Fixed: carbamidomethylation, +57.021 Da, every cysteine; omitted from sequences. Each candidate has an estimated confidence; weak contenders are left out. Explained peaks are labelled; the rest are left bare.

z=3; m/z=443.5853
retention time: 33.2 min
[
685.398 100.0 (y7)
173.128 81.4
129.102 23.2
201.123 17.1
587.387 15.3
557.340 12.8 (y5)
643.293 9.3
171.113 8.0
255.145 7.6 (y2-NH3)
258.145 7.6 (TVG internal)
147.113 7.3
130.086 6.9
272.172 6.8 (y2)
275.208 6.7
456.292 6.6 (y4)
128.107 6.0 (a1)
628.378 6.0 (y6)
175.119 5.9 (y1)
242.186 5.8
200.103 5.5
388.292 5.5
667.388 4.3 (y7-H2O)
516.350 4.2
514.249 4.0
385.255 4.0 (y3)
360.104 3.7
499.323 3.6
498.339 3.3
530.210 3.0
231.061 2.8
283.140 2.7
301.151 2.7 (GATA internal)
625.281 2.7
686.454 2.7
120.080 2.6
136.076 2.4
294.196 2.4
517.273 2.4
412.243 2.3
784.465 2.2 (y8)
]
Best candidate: (+42.01)-LCKTVGATALPR
Conf.: very strong, 99%
Could also be: none
Modified residues: acetylation on the N-terminus; Formula: C57H101N17O17S; Monoisotopic mass: 1327.7282 Da; Mass error: +4.4 ppm; Cleavages seen: 8 of 11; Protein match: T-complex protein 1 subunit theta (CCT8, P50990); Protein positions: 324-335; Species: Homo sapiens; Measured neutral mass: 1327.734 Da

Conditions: This sample is of Homo sapiens origin. The sample: clinical group: histologically normal; time: adult; material: ovary; extract: SDS-PAGE gel protein fractionation; method: gel fractionation, LTQ Orbitrap Elite; fraction: 19. The digest was prepared with trypsin. The spectra were recorded with HCD fragmentation.